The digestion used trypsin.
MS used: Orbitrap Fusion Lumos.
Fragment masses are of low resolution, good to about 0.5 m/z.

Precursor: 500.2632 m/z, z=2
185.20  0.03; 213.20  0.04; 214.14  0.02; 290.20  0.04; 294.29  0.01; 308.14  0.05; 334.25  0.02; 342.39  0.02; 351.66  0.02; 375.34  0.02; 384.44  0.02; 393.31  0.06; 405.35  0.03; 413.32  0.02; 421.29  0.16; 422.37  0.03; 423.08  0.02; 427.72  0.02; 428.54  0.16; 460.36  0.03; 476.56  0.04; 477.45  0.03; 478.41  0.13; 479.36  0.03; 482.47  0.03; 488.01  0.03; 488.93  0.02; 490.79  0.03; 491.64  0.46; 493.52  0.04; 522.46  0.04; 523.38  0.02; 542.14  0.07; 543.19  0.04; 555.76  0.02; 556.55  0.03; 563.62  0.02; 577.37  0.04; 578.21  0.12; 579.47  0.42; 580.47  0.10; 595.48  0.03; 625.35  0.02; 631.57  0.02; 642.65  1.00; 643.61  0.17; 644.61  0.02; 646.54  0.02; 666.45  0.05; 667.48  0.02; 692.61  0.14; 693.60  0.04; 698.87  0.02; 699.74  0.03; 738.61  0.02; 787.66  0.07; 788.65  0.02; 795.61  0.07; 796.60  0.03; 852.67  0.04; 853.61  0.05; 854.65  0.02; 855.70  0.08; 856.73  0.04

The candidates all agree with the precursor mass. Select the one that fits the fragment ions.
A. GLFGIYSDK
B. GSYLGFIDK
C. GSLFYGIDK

B fits best. A count of matched b and y ions gives 5 for A, 13 for B and 8 for C.

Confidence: very strong
Matched peaks: y4+ at 522.46; y5+ at 579.47; y6+ at 692.61; y7+ at 855.70; y7++ at 428.54; b3+ at 308.14; b4+ at 421.29; b5+ at 478.41; b6+ at 625.35; b7+ at 738.61; b8+ at 853.61; b5-H2O+ at 460.36; precursor-H2O++ at 491.64; b4+ 13C at 422.37; b5+ 13C at 479.36; y5+ 13C at 580.47; y6+ 13C at 693.60; b8+ 13C at 854.65; y7+ 13C at 856.73